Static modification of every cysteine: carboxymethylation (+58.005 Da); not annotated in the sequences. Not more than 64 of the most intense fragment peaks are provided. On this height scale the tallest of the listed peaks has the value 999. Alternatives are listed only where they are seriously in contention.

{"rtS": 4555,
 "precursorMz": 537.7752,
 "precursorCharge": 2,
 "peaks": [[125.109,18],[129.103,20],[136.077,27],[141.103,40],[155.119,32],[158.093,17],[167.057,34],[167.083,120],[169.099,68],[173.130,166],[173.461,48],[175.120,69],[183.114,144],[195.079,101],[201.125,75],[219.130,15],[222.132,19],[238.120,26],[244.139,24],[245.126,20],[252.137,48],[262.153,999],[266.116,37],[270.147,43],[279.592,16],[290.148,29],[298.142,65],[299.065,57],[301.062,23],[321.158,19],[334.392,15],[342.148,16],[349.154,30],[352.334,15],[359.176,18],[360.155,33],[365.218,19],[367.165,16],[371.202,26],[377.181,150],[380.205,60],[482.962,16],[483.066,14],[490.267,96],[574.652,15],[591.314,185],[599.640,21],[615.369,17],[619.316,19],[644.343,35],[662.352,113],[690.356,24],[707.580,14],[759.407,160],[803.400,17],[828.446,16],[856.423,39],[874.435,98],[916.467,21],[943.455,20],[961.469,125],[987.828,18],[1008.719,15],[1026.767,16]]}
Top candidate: ISAVESQ[Deamidated]PSR (prob. 0.75); alternatively something else (prob. 0.25)
Peak annotations: 158.093 (y1-NH3) | 173.130 (a2) | 175.120 (y1) | 183.114 (b2-H2O) | 201.125 (b2) | 244.139 (y2-H2O) | 245.126 (y2-NH3) | 262.153 (y2) | 803.400 (y7) | 856.423 (y8-H2O) | 874.435 (y8) | 943.455 (y9-H2O) | 961.469 (y9)

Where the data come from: The sample was prepared from Homo sapiens. BioID proximity labelling in immortalized human podocytes with BirA-tagged RhoA, Rac1 and Cdc42 baits. Baits cover wild-type, nucleotide-free and constitutively active forms to map interactors of each nucleotide state. The sample: material: immortalized podocytes, streptavidin pulldown; treatment: BioID bait Cdc42; genotype: nucleotide-free mutant. Digested with trypsin. Note that the instrument was Orbitrap Fusion.